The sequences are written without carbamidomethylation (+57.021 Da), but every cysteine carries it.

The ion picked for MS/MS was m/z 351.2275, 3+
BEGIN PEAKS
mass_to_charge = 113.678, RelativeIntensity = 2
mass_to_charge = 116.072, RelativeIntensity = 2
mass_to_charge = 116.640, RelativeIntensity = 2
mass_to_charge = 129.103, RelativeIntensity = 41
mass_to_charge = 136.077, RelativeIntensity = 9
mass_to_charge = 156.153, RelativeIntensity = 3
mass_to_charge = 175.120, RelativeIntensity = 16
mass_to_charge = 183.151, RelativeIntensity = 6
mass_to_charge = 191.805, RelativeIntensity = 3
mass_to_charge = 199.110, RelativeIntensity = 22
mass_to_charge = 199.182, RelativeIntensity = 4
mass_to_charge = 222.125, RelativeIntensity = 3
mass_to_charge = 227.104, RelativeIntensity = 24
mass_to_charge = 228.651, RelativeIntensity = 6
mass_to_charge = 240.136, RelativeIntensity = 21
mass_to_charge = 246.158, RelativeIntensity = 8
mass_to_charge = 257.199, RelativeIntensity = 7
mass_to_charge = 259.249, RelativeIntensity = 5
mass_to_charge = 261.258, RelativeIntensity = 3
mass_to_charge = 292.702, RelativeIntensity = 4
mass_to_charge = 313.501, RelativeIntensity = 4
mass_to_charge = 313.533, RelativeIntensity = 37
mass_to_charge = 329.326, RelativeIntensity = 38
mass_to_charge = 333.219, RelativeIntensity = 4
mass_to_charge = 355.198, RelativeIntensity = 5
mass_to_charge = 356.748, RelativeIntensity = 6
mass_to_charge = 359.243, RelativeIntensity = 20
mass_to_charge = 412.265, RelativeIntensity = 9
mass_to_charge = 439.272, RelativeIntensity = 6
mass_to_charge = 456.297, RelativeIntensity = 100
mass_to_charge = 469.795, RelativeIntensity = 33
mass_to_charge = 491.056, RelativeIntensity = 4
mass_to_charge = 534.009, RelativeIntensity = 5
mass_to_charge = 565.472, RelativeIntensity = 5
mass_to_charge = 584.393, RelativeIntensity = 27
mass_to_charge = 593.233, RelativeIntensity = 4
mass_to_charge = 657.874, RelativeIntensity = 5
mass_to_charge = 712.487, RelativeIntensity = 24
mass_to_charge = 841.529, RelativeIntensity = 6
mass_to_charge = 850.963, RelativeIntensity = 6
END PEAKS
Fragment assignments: y1 (175.120) | y2 (246.158) | y3 (359.243) | y4 (456.297) | y4^2 (228.651) | y5 (584.393) | y5^2 (292.702) | y6 (712.487) | y6^2 (356.748) | y7 (841.529) | y8^2 (469.795) | y8^3 (313.533) | y4-17 (439.272) | y7-18^2 (412.265) | a2 (183.151) | internal-PE-28 (199.110) | internal-PE (227.104) | internal-KK (257.199) | internal-PEK (355.198)
ID: LPEKKPLAR
Chance of being right: 0.99
PTMs: none
Molecular formula: C48H86N14O12
Monoisotopic mass: 1050.6550 Da
Bonds covered: 8 of 8
Protein: Ankyrin repeat domain-containing protein 55 (ANKRD55, Q3KP44)
Protein positions: 418-426
Precursor neutral mass: 1050.661 Da
Stretches of unproven order: none

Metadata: The sample originates from Homo sapiens. The fragmentation method was HCD.